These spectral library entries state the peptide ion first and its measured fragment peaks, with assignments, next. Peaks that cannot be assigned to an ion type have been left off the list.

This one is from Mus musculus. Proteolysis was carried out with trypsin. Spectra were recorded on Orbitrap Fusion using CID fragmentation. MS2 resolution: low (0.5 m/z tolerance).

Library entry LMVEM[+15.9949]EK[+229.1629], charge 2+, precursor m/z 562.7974
* 217.28	37 = a2
* 245.13	62 = b2
* 344.36	15 = b3
* 376.38	70 = y1
* 382.31	9 = y4-H2O 2+
* 391.28	12 = y4 2+
* 440.77	67 = y5 2+
* 455.28	4 = b4-H2O
* 473.35	26 = b4
* 474.46	2 = b4 13C
* 505.37	59 = y2
* 553.91	31 = precursor-H2O 2+
* 620.31	12 = b5
* 652.43	70 = y3
* 721.44	2 = a6
* 731.46	3 = b6-H2O
* 749.39	25 = b6
* 763.49	4 = y4-H2O
* 781.47	100 = y4
* 880.54	62 = y5
* 881.47	5 = y5 13C
Certainty: 0.99

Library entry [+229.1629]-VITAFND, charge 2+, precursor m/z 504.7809
* 230.19	2 = y2-H2O
* 248.16	24 = y2
* 329.37	4 = b1
* 378.23	30 = y3-NH3
* 395.20	17 = y3
* 442.37	11 = b2
* 449.20	6 = y4-NH3
* 496.10	31 = precursor-H2O 2+
* 543.42	18 = b3
* 550.22	7 = y5-NH3
* 567.31	5 = y5
* 614.50	100 = b4
* 615.42	4 = b4 13C
* 761.56	74 = b5
* 762.49	4 = b5 13C
* 875.61	2 = b6
Certainty: 0.99